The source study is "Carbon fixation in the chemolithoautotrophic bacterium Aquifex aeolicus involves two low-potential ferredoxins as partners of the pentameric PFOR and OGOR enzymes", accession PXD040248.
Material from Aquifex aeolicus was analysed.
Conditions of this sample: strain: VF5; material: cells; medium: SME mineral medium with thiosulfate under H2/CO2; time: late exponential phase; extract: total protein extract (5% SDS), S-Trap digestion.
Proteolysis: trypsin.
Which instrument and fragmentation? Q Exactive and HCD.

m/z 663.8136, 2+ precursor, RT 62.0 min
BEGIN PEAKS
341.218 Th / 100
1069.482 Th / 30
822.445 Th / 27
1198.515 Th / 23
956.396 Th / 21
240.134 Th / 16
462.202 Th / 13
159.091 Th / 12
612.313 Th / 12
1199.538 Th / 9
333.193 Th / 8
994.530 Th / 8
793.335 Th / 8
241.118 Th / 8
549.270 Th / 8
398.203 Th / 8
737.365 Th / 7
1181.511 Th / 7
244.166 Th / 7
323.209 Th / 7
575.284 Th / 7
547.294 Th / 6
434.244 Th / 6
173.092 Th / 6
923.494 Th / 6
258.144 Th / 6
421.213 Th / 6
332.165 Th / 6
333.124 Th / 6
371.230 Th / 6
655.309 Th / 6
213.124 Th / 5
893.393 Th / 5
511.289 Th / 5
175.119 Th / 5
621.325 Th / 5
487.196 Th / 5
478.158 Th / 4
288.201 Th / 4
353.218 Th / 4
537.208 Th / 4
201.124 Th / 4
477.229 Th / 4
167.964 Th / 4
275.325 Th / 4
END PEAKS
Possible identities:
  KEIYEDDTWK (very strong)
Precursor mass error: -1.0 ppm; Explained intensity: 38%; Protein's organism: Aquifex aeolicus; Order not fixed by the main ion series: W9-K10
Annotation:
| m/z | ion |
|---|---|
| 159.091 | W immonium |
| 240.134 | b_2-H2O |
| 241.118 | b_2-NH3 |
| 258.144 | b_2 |
| 332.165 | b_5++ |
| 333.193 | y_2 |
| 353.218 | b_3-H2O |
| 371.230 | b_3 |
| 434.244 | y_3 |
| 549.270 | y_4 |
| 655.309 | parent-NH3++ |
| 793.335 | y_6 |
| 893.393 | b_7 |
| 956.396 | y_7 |
| 1069.482 | y_8 |
| 1181.511 | y_9-NH3 |
| 1198.515 | y_9 |